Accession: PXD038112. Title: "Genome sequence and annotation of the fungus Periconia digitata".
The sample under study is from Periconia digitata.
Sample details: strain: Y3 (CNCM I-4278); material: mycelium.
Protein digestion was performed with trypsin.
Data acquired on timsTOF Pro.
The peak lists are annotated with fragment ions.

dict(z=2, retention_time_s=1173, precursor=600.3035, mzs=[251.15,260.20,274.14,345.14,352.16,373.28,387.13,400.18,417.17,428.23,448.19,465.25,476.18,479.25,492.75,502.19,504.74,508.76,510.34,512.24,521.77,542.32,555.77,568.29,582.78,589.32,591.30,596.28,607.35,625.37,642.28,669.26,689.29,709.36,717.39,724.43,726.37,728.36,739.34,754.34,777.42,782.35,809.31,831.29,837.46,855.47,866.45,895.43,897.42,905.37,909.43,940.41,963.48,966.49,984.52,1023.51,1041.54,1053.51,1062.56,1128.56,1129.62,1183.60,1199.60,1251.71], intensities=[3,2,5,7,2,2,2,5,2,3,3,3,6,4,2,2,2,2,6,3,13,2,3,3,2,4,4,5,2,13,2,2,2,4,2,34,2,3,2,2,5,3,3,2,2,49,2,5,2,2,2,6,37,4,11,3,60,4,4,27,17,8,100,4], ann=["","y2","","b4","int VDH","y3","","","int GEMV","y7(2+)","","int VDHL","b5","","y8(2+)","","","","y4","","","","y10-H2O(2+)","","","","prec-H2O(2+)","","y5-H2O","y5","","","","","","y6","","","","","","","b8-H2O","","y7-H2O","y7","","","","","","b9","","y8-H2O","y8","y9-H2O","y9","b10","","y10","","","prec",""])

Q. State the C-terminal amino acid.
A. Lysine, i.e. K.

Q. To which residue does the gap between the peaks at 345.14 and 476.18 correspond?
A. Spacing 131.04 -> methionine (M), residue mass 131.04.

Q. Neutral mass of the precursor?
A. The value is 1198.592 Da, the product of (m/z − 1.00728) and 2.

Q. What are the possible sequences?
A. ASGEMVDHLLK, secure, 99%

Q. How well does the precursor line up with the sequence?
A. Error -7.6 ppm vs. calculated m/z 600.3081.

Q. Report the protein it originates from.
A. Armadillo repeat-containing protein 8 (PDIGIT_LOCUS4169, A0A9W4XSG8), residues 831 to 841.